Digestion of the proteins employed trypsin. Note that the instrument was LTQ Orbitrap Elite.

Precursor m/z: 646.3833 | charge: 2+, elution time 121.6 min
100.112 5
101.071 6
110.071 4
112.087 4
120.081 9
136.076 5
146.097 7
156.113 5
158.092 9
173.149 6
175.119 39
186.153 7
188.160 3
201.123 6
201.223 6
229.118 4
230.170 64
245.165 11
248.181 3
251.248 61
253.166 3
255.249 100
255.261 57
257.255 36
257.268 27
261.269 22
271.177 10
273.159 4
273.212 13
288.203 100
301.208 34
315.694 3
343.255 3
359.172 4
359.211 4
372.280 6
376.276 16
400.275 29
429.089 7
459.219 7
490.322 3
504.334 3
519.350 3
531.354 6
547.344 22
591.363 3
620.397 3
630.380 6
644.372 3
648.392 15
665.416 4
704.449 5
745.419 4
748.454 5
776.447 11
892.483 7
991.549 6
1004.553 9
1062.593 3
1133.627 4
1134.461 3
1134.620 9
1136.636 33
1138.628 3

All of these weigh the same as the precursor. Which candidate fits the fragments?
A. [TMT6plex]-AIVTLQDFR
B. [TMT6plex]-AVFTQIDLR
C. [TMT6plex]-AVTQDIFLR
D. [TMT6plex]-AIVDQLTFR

[TMT6plex]-AVFTQIDLR, candidate B. b and y ions with a match: 3 for A, 12 for B, 7 for C and 3 for D.

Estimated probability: 0.99
Fragment matches: 101.071 -> imm. Q, 112.087 -> imm. R-NH3, 120.081 -> imm. F, 158.092 -> y1-NH3, 175.119 -> y1, 230.170 -> whole tag, 271.177 -> y2-NH3, 273.212 -> a1, 288.203 -> y2, 301.208 -> b1, 372.280 -> a2, 400.275 -> b2, 519.350 -> a3, 547.344 -> b3, 620.397 -> a4, 630.380 -> b4-H2O, 644.372 -> y5, 648.392 -> b4, 745.419 -> y6, 748.454 -> a5, 776.447 -> b5, 892.483 -> y7, 991.549 -> y8, 1004.553 -> b7